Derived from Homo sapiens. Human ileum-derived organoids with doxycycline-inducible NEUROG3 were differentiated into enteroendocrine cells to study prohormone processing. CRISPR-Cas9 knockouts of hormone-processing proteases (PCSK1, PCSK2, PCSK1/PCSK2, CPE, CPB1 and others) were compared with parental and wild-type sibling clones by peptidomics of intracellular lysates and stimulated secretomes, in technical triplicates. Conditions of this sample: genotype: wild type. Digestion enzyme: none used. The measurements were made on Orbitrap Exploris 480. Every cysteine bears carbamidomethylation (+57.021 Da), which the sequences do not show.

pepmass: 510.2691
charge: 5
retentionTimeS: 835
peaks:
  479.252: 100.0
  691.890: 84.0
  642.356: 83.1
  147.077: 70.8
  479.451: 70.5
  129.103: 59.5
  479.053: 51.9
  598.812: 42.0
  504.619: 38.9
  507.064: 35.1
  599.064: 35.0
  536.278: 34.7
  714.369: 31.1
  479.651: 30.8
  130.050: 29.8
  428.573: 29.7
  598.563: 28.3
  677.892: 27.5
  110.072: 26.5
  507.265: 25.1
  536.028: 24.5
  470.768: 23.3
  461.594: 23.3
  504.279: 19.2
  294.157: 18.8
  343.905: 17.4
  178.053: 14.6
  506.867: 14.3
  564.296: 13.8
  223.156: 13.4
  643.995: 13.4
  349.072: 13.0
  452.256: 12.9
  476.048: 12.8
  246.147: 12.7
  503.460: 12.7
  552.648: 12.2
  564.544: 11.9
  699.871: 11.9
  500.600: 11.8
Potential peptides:
- GVHIPNCDKKGFYKKKQCRPS [uncertain, 60%]
- something unlisted [uncertain, 40%]
Precursor neutral mass: 2546.309 Da
Peak labels: 699.871 y11++, 643.995 y15+++, 714.369 y17+++, 479.053 y19^5, 294.157 b3+, 129.103 a2+, 506.867 precursor-NH3^5, 110.072 imm(H), 479.252 y19^5 13C, 479.451 y19^5 13C2, 479.651 y19^5 13C3, 507.064 precursor-NH3^5 13C, 507.265 precursor-NH3^5 13C2